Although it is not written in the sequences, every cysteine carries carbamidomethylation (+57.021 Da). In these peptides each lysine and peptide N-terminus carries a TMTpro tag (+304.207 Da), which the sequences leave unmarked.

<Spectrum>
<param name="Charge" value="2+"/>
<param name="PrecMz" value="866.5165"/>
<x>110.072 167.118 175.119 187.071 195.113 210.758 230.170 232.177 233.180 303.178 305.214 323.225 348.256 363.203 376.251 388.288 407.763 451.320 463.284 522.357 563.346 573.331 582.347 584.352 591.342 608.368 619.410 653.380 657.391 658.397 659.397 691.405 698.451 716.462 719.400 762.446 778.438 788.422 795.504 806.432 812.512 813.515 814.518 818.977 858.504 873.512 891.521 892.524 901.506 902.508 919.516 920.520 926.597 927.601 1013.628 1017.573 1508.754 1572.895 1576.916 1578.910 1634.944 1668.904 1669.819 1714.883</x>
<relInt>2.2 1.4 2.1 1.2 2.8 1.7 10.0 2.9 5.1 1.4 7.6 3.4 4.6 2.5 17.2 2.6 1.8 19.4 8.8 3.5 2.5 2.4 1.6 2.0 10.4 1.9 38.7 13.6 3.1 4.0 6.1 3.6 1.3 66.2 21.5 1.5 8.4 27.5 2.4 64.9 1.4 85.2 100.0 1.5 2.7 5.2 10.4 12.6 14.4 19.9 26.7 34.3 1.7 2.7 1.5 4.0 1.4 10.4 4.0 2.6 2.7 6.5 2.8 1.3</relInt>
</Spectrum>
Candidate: ASQQSIPPPAK
Match confidence: 99%
Modifications: only the fixed ones | Intensity explained: 61% | Backbone bonds with an ion: 10 of 10 | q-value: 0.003 | Organism: Python bivittatus | Termini: one end was not made by the enzyme | Stretches of unproven order: none
Fragment assignments: internal PP-CO at 167.12, internal PP at 195.11, intact tag at 305.21, a1+ at 348.26, internal PPPA at 363.20, b1+ at 376.25, y1+ at 451.32, b2+ at 463.28, y2+ at 522.36, a3+ at 563.35, b3-H2O+ at 573.33, b3+ at 591.34, y3+ at 619.41, a4+ at 691.41, y4-H2O+ at 698.45, y4+ at 716.46, b4+ at 719.40, a5+ at 778.44, b5-H2O+ at 788.42, b5+ at 806.43, y5+ at 813.52, a6+ at 891.52, b6-H2O+ at 901.51, b6+ at 919.52, y6+ at 926.60, y7+ at 1013.63

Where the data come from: Source species: Python bivittatus. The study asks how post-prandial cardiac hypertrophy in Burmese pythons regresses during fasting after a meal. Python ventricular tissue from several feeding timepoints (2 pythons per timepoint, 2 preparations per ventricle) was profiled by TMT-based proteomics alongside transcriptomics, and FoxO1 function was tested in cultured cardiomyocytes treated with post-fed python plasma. Recorded for this sample: material: heart ventricle tissue; mixed: pooled feeding timepoints (TMT multiplex). The sample was digested using trypsin. Instrument = Q Exactive HF-X. Fragments with a clear isotope pattern were recalculated as singly charged ions.